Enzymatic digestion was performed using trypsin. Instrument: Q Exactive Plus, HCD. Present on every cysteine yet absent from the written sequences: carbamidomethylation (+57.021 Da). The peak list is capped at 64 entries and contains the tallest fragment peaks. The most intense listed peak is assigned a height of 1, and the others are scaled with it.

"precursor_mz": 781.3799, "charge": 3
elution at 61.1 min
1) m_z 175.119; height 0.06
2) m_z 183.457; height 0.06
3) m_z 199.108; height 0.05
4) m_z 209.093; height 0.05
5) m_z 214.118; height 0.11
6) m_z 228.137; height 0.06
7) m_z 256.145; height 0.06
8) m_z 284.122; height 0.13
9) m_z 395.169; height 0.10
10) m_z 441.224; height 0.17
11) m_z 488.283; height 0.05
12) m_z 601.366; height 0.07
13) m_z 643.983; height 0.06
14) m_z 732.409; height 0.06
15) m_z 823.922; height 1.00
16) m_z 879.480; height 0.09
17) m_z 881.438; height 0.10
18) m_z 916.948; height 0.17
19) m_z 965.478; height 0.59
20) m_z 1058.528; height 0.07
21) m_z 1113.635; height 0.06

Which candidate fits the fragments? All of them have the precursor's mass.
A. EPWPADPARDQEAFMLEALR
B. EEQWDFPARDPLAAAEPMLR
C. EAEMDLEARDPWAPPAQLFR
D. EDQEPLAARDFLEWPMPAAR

Choose A, EPWPADPARDQEAFMLEALR. Matching the b and y ions to the spectrum gives 10 for A, 1 for B, 1 for C and 1 for D.

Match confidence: 99%
Peak annotations: 175.119 y1+, 488.283 y4+, 601.366 y5+, 732.409 y6+, 879.480 y7+, 823.922 y14++, 881.438 y15++, 916.948 y16++, 965.478 y17++, 1058.528 y18++, 209.093 b2-H2O+, 395.169 b3-H2O+, 199.108 a2+, 284.122 internal PAD